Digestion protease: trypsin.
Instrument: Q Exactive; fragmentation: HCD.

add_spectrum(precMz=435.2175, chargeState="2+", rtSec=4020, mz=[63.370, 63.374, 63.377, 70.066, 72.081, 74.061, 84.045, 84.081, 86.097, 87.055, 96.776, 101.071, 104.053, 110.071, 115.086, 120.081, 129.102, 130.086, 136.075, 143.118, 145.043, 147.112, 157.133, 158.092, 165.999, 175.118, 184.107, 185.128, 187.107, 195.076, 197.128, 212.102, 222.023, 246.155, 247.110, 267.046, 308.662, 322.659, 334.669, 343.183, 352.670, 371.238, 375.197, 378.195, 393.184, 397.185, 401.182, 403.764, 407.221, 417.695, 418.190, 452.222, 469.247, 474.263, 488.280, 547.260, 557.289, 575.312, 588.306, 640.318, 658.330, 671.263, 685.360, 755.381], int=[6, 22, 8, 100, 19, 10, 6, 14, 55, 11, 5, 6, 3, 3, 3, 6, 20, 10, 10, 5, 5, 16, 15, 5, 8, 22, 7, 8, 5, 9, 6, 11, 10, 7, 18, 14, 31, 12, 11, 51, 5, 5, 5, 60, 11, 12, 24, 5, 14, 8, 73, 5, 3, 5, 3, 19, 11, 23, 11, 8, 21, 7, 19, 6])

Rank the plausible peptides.
1. NPTRPGPM [near certain]

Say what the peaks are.
247.110  y2
401.182  y4
557.289  y5
658.330  y6
755.381  y7
378.195  y7^2
212.102  b2
469.247  b4
640.318  y6-H2O
195.076  b2-NH3
452.222  b4-NH3
87.055  a1
184.107  a2
70.066  immonium P
74.061  immonium T
104.053  immonium M

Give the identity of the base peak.
Peak m/z 70.066 -> immonium P: the immonium ion of proline.